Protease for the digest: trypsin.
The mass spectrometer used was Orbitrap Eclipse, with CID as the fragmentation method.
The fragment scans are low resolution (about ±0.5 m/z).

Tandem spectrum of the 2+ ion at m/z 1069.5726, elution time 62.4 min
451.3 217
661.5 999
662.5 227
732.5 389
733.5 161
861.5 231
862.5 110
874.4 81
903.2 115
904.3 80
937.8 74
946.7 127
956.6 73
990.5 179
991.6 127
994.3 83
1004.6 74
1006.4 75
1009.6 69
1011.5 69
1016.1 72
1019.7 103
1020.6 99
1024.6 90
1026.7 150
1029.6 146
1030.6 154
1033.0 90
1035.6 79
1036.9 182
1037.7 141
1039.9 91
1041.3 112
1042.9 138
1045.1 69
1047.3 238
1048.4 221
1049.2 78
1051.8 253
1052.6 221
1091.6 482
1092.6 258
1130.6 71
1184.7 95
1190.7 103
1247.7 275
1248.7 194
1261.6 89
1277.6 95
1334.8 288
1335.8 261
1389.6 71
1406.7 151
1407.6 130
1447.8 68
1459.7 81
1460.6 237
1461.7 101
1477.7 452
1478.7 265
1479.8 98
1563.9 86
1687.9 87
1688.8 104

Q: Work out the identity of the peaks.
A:
ion	m/z
y3	661.5
y7	1091.6
b15	1477.7
y4	732.5
y10	1334.8
y9	1247.7
b15 iso1	1478.7
y10 iso1	1335.8
y7 iso1	1092.6
b15-NH3	1460.6
y5	861.5
y3 iso1	662.5
y1	451.3
y9 iso1	1248.7
y6	990.5
y4 iso1	733.5
b14	1406.7
b11-H2O	1029.6
b14 iso1	1407.6
y16^2	946.7
y6 iso1	991.6
y15^2	903.2
y5 iso1	862.5
b17 iso1	1688.8
y8	1190.7
b15-NH3 iso1	1461.7
b13	1277.6
b17	1687.9
b15-H2O	1459.7
b9-NH3	874.4
b14-NH3	1389.6
b12-H2O	1130.6
y11	1447.8

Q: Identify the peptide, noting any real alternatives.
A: VFSNGADLSGVTEEAPLK(tmtpro) (confidence 0.99)

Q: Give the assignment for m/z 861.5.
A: The peak at m/z 861.5 is assigned to y5, which represents the last 5 residues (EAPLK), charge 1+.

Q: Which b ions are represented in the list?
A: b13, b14, b15 and b17.